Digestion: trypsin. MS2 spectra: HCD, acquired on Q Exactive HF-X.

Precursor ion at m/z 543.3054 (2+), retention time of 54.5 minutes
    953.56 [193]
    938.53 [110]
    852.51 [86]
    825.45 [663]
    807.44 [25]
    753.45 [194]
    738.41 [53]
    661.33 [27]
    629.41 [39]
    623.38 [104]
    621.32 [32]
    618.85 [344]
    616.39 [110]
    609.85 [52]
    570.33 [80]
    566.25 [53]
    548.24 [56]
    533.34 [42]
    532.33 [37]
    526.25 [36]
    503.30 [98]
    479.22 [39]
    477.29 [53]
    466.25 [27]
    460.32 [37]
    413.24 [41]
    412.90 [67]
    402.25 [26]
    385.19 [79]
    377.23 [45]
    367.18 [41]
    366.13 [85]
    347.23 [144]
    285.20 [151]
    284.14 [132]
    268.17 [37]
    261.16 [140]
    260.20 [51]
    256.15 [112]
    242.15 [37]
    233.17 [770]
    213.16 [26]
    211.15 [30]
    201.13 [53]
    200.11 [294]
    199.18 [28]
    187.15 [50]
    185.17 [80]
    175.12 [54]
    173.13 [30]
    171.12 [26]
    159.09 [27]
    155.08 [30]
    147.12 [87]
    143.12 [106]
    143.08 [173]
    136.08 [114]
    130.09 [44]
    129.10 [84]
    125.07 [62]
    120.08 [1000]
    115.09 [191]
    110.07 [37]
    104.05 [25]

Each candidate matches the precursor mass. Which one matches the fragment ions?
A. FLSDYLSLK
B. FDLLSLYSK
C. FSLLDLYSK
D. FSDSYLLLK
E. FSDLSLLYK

FLSDYLSLK, candidate A. b and y ions that find a matching peak: 9 for A, 2 for B, 3 for C, 3 for D and 3 for E.

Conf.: near certain, 99%
Matched peaks: {"y1": 147.12, "y2": 260.20, "y3": 347.23, "y4": 460.32, "y5": 623.38, "y6": 738.41, "y7": 825.45, "y8": 938.53, "b2": 261.16, "y1-H2O": 129.10, "y1-NH3": 130.09, "y7-H2O": 807.44, "a2": 233.17, "int. LS-CO": 173.13, "int. LS": 201.13, "int. SDY": 366.13, "int. LSDY": 479.22, "immonium F": 120.08, "immonium Y": 136.08}